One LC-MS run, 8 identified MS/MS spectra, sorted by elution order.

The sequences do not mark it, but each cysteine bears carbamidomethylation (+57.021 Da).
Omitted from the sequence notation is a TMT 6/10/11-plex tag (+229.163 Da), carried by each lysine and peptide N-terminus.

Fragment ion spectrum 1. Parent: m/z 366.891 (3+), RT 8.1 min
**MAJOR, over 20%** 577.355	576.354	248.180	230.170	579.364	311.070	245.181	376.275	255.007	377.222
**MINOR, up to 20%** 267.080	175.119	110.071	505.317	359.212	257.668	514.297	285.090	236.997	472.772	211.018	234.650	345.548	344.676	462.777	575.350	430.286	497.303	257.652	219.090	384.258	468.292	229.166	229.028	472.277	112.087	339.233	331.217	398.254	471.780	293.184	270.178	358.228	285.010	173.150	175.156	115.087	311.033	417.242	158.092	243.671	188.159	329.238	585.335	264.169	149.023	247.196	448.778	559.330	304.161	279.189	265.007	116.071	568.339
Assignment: QRAPLER (very likely)
Mods: only the fixed ones
Elemental formula: C44[13C]4H84N15[15N]O13
Protein match: Osmotically inducible protein OsmC (DQK91_04520, A0A6P1ZK12)
Observed mass: 1097.651 Da
What each peak is: 230.170 whole tag; 175.119 y1; 257.668 b2^2; 514.297 y4; 462.777 b6^2; 497.303 b2-NH3; 257.652 y4^2; 112.087 imm(R-NH3); 398.254 b5^2; 293.184 b3^2; 358.228 b1; 417.242 y3; 158.092 y1-NH3; 585.335 y5; 304.161 y2; 568.339 b3-NH3

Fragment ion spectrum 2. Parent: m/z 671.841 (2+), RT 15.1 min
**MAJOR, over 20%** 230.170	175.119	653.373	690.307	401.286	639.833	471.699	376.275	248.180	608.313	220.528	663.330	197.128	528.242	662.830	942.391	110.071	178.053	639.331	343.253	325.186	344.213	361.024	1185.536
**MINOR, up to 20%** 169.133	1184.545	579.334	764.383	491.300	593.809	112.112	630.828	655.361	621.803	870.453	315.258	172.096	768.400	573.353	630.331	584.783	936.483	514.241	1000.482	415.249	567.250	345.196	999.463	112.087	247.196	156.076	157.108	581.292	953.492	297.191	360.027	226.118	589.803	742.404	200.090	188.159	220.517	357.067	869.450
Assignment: NACDHDLLR (near certain)
Mods: only the fixed ones
Elemental formula: C52[13C]4H92N17[15N]O18S
Observed mass: 1341.667 Da
What each peak is: 230.170 whole tag; 175.119 y1; 653.373 y5; 690.307 b4; 401.286 y3; 471.699 b6^2; 663.330 prec-NH3^2; 528.242 b7^2; 662.830 prec-H2O^2; 942.391 b6; 110.071 imm(H); 344.213 b1; 768.400 y6; 584.783 b8^2; 415.249 b2; 999.463 y8; 112.087 imm(R-NH3); 157.108 y1-H2O

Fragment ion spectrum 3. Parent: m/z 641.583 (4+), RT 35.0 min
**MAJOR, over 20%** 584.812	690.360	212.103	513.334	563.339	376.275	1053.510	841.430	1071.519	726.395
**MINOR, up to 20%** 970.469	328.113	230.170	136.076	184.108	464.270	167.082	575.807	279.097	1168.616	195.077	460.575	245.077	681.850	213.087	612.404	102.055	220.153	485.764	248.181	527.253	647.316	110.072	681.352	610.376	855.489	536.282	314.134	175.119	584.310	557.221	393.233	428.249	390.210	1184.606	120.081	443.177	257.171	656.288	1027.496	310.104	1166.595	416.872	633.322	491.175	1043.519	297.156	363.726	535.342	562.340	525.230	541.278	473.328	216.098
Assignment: YAVYDETIPNPTDENVHK (near certain)
Mods: only the fixed ones
Elemental formula: C109[13C]8H177N25[15N]2O37
Protein match: Iron-containing alcohol dehydrogenase (DQK91_21595, A0A6P1Z9T4)
Observed mass: 2562.303 Da
What each peak is: 584.812 y8^2; 690.360 y10^2; 212.103 int(PN); 513.334 y2; 563.339 b3; 376.275 y1; 1053.510 b7-H2O; 841.430 b5; 1071.519 b7; 970.469 b6; 230.170 whole tag; 136.076 imm(Y); 184.108 int(PN-CO); 464.270 b2; 575.807 y8-H2O^2; 279.097 int(YD); 1168.616 y8; 460.575 y10^3; 245.077 int(DE); 681.850 y10-NH3^2; 612.404 y3; 102.055 imm(E); 485.764 y6^2; 110.072 imm(H); 681.352 y10-H2O^2; 855.489 y5; 536.282 y7^2; 314.134 int(PTD); 557.221 int(PTDEN); 393.233 b1; 428.249 y5^2; 390.210 y8^3; 1184.606 b8; 443.177 int(PTDE); 257.171 y2^2; 656.288 int(PTDENV); 1166.595 b8-H2O; 633.322 y9-NH3^2; 1043.519 a7; 363.726 y4^2; 535.342 a3; 525.230 int(PNPTD)

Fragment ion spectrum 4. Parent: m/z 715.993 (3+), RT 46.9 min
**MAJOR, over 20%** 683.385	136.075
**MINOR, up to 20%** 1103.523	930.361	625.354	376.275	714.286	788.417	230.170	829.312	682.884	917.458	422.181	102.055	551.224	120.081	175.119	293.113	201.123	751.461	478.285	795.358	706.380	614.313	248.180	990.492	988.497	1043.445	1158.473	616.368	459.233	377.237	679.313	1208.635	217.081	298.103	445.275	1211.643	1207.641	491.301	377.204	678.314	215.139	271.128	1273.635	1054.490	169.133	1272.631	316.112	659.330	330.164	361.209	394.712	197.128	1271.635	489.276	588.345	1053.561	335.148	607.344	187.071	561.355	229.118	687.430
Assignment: FTFYEADITDYESCR (near certain)
Mods: only the fixed ones
Elemental formula: C93[13C]4H137N20[15N]O32S
Observed mass: 2144.957 Da
What each peak is: 136.075 imm(Y); 1103.523 b7; 930.361 y7; 625.354 b3; 714.286 y5; 788.417 b4; 230.170 whole tag; 829.312 y6; 917.458 b5; 422.181 y3; 102.055 imm(E); 551.224 y4; 120.081 imm(F); 175.119 y1; 293.113 int(YE); 201.123 int(DI-CO); 478.285 b2; 988.497 b6; 1043.445 y8; 1158.473 y9; 377.237 b1; 217.081 int(TD); 298.103 int(EAD-H2O); 215.139 int(IT); 316.112 int(EAD); 330.164 int(DIT); 197.128 int(IT-H2O); 335.148 y2; 607.344 b3-H2O; 187.071 int(AD); 229.118 int(DI)

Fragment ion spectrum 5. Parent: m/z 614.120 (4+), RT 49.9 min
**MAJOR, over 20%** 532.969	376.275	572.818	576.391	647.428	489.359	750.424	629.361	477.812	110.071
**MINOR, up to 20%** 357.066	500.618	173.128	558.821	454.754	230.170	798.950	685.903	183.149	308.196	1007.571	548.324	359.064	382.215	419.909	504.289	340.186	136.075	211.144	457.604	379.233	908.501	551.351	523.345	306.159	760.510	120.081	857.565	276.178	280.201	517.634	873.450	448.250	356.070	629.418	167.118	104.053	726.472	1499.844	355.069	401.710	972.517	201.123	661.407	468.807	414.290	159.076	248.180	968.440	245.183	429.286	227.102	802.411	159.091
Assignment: ALHIEDVHILEPPLASLK (near certain)
Mods: only the fixed ones
Elemental formula: C108[13C]8H191N25[15N]2O30
Observed mass: 2452.451 Da
What each peak is: 532.969 b12^3; 376.275 y1; 572.818 b8^2; 576.391 y3; 647.428 y4; 489.359 y2; 750.424 b11^2; 629.361 b9^2; 477.812 y7^2; 110.071 imm(H); 500.618 b11^3; 173.128 int(SL-CO); 454.754 b6^2; 230.170 whole tag; 798.950 b12^2; 685.903 b10^2; 183.149 int(PL-CO); 308.196 int(PPL); 1007.571 b7; 382.215 b8^3; 419.909 b9^3; 504.289 b7^2; 340.186 int(LEP); 211.144 int(PL); 457.604 b10^3; 379.233 int(PPLA); 908.501 b6; 551.351 b3; 760.510 y5; 857.565 y6; 276.178 b3^2; 629.418 y4-H2O; 1499.844 b11; 201.123 int(SL); 468.807 y7-H2O^2; 414.290 b2; 159.076 int(AS); 245.183 y2^2; 429.286 y6^2; 227.102 int(EP)

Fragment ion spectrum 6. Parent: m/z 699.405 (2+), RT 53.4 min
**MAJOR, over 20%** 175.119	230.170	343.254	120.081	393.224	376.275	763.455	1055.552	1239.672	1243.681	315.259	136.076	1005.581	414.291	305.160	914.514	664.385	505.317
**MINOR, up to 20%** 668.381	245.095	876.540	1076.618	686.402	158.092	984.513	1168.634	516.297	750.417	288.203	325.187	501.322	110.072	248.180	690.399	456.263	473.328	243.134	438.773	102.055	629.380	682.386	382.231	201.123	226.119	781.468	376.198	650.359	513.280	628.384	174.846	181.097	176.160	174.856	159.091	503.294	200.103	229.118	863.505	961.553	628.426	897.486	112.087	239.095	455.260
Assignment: LASYVIEAFR (near certain)
Mods: only the fixed ones
Elemental formula: C63[13C]4H105N14[15N]O17
Protein match: LysR family transcriptional regulator (DQK91_17605, A0A6P1ZCC3)
Observed mass: 1396.795 Da
What each peak is: 175.119 y1; 230.170 whole tag; 343.254 b1; 120.081 imm(F); 393.224 y3; 763.455 b5; 1055.552 y9; 315.259 a1; 136.076 imm(Y); 1005.581 b7; 414.291 b2; 305.160 y2-NH3; 664.385 b4; 876.540 b6; 1076.618 b8; 158.092 y1-NH3; 984.513 y8; 501.322 b3; 690.399 prec-H2O^2; 473.328 a3; 243.134 int(IE); 102.055 imm(E); 376.198 y3-NH3; 897.486 y7; 112.087 imm(R-NH3)
Probable second peptide in the scan: ASQLGLDISNAQIIDPM(ox)LYEK, 4+, precursor 699.13. Ions: 376.275 y1; 505.317 y2; 516.297 b3; 629.380 b4; 668.381 y3; 686.402 b5; 781.468 y4; 914.514 b7

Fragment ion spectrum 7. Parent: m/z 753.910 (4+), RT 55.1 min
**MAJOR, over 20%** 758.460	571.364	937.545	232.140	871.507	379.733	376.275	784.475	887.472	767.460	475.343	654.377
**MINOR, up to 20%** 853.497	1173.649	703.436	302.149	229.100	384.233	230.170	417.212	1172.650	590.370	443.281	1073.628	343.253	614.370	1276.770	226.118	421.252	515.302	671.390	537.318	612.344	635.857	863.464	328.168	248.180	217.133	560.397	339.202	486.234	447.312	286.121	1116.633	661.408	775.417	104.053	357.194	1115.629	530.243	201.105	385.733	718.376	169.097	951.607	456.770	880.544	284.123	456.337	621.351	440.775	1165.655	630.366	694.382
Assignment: NVPNLLETEPQLYVEMSHELAK (very likely)
Mods: only the fixed ones
Elemental formula: C129[13C]8H220N30[15N]2O41S
Protein match: Formate dehydrogenase-N subunit alpha (fdnG, A0ABX6NIA5)
Observed mass: 3011.611 Da
What each peak is: 376.275 y1; 887.472 y13^2; 767.460 b5; 654.377 b4; 230.170 whole tag; 443.281 b2; 560.397 y3; 447.312 y2; 104.053 imm(M); 718.376 y10^2; 880.544 b6
Probable second peptide in the scan: EGVVGLSPFGPMVPADVK, 3+, precursor 753.09. Ions: 475.343 y2; 515.302 b3; 590.370 y3; 614.370 b4; 661.408 y4; 671.390 b5; 758.460 y5; 784.475 b6; 871.507 b7; 1115.629 b9; 1172.650 b10

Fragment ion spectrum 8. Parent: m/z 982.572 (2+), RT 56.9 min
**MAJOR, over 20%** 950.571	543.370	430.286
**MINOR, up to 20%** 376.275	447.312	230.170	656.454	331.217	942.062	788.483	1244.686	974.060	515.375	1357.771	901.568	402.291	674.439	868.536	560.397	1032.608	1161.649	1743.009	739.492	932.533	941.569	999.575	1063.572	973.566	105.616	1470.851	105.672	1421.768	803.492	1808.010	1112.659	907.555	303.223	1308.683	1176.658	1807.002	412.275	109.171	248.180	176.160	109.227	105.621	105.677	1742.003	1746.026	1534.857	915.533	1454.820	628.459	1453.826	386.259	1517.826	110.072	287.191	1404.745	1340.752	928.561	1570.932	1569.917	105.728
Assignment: TVILM(ox)EMINNIAK (near certain)
Mods: oxidation on M5
Elemental formula: C81[13C]8H156N18[15N]2O24S2
Protein match: ATP synthase subunit beta (atpD, A0A6P1ZNR4)
Observed mass: 1963.129 Da
What each peak is: 950.571 prec-CH4SO^2; 543.370 b3; 430.286 b2; 376.275 y1; 447.312 y2; 230.170 whole tag; 656.454 b4; 331.217 b1; 788.483 y5; 1244.686 y9-CH4SO; 974.060 prec-NH3^2; 515.375 a3; 1357.771 y10-CH4SO; 901.568 y6; 402.291 a2; 674.439 y4; 868.536 b6-CH4SO; 560.397 y3; 1032.608 y7; 1161.649 y8; 739.492 b5-CH4SO; 932.533 b6; 999.575 b7-CH4SO; 1063.572 b7; 973.566 prec-H2O^2; 1470.851 y11-CH4SO; 1421.768 y10; 803.492 b5; 1112.659 b8-CH4SO; 303.223 a1; 1308.683 y9; 1176.658 b8; 412.275 b2-H2O; 1534.857 y11; 1454.820 b11-CH4SO isotope; 628.459 a4; 1453.826 b11-CH4SO; 1517.826 b11; 1404.745 b10; 1340.752 b10-CH4SO; 1570.932 y12-CH4SO isotope; 1569.917 y12-CH4SO

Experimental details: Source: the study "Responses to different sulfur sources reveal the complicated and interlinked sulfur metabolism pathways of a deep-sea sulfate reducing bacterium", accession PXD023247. The material is from Oceanidesulfovibrio marinus. Enzyme used for proteolysis: trypsin. Note that the data were acquired on Q Exactive Plus with HCD fragmentation.